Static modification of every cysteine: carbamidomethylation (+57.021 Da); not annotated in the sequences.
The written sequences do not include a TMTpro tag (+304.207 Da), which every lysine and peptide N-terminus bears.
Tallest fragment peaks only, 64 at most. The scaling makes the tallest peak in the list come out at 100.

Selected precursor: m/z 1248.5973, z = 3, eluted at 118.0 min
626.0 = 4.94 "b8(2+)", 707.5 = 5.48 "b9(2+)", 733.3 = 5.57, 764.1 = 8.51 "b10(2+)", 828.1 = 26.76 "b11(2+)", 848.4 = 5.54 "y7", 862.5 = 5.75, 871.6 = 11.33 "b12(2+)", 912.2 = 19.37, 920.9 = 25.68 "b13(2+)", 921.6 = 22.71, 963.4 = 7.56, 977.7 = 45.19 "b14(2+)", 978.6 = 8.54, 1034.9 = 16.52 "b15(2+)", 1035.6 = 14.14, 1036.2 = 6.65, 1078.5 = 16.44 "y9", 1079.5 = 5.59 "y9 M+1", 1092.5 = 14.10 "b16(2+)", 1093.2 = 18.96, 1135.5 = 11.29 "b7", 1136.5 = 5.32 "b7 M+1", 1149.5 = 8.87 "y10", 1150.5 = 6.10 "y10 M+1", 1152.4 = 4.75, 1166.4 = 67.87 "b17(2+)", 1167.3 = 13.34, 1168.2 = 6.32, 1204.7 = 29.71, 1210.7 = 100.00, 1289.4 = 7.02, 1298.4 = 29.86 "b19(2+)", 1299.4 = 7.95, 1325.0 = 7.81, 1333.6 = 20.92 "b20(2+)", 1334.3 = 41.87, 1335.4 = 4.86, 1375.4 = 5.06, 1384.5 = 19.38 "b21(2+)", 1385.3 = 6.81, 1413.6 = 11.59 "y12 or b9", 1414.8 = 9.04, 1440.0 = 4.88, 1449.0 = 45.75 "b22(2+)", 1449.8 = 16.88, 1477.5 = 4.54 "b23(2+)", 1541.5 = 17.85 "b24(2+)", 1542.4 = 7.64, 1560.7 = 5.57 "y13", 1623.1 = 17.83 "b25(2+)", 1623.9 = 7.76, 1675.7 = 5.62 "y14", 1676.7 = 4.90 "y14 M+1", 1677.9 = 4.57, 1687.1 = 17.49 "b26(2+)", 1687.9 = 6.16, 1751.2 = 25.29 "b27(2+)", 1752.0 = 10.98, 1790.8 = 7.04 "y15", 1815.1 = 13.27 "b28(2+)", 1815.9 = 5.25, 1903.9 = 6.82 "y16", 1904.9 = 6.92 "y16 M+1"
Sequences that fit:
* AEERPTFDYLQSVLDDFYTATEGQYQQQP (0.99)
Mods: only the fixed ones | Mass error: +2.7 ppm | Cleavages seen: 21 of 28 | Source protein: Tyrosine-protein kinase Lyn (LYN, P07948) | Stretches of unproven order: A1-F7, Y18-T19

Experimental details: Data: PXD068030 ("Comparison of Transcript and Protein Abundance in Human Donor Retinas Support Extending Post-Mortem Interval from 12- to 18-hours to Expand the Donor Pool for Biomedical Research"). Organism of origin: Homo sapiens. The sample: material: retina (macular punch inferior to fovea); mixed in multiplex: post-mortem interval 12 h and 18 h, 7 donors; fraction: high pH fraction 27% acetonitrile. Digestion protease: trypsin. Measured on Orbitrap Eclipse (CID). Fragments were measured at unit resolution, so match them within 0.5 m/z.